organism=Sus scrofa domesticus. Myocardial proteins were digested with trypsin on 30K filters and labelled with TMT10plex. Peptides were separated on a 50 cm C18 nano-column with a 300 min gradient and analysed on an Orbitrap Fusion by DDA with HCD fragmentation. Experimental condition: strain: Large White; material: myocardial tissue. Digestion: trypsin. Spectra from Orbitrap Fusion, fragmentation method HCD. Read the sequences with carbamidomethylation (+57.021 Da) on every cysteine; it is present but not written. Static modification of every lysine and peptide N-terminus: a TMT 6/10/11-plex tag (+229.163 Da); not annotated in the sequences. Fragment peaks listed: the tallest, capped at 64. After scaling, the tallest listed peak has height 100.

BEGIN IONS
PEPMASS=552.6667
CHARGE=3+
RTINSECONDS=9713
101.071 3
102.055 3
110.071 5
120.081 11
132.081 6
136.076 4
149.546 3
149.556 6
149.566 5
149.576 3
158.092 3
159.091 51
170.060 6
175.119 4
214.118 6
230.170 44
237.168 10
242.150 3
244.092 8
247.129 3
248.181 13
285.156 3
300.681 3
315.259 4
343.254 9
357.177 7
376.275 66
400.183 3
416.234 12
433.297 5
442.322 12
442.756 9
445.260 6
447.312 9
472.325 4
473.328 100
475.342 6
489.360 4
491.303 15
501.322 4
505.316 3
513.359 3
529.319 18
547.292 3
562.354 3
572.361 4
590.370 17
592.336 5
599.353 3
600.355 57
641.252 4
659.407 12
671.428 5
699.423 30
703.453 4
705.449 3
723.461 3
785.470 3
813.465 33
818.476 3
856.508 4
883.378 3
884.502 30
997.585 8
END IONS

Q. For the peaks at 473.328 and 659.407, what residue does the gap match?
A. The residue matching the gap of 186.079 is tryptophan (W), residue mass 186.079.

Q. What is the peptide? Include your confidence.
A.
* GEIAVNALWPK 0.99

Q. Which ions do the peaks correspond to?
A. imm(E) 102.055, imm(W) 159.091, internal VN 214.118, tag ion 230.170, y2 2+ 237.168, internal AVN 285.156, y1 376.275, b2 416.234, y2 473.328, a3 501.322, b3 529.319, a4 572.361, b4 600.355, y3 659.407, a5 671.428, b5 699.423, a6 785.470, b6 813.465, a7 856.508, b7 884.502, b8 997.585

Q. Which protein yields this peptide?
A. Hydroxysteroid dehydrogenase-like protein 2 (A0A8D1J0J6), residues 349 to 359 (not unique: other genes encoding it, 10).

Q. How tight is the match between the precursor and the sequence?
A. The error is -1.8 ppm, given a calculated m/z of 552.6677.

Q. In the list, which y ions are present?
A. y1, y2 and y3.

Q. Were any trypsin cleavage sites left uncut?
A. No missed cleavages.